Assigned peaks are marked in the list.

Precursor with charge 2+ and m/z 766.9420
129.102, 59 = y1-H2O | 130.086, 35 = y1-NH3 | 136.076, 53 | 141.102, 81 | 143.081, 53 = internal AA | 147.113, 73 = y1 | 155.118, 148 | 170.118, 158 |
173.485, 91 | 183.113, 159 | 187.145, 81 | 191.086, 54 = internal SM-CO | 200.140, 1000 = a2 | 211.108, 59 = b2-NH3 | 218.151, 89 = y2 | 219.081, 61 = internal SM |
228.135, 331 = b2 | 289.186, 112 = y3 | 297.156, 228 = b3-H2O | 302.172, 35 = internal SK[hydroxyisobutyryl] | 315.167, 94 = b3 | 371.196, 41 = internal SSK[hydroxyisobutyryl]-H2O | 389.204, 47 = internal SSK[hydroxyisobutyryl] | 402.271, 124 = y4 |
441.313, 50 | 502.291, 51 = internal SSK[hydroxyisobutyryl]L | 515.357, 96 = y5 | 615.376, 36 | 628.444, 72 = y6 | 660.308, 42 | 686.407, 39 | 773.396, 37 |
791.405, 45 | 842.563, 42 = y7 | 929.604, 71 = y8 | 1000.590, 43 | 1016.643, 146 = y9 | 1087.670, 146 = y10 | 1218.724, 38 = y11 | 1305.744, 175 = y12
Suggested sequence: NISMASSK[hydroxyisobutyryl]LLLAAK
ID confidence: high, 90%
PTMs: hydroxyisobutyrylation on K8
Calculated monoisotopic mass: 1531.8644 Da
Bond coverage: 12 of 13
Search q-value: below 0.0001
Source protein: Talin-2 (Tln2, Q71LX4)
Taxon: Mus musculus
Stretches of unproven order: N1-I2

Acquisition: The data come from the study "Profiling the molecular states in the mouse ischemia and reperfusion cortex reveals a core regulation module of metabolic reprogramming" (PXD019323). Origin (species): Mus musculus. Digestion of the proteins employed trypsin. Instrument used: Q Exactive Plus. Fragmentation used: HCD.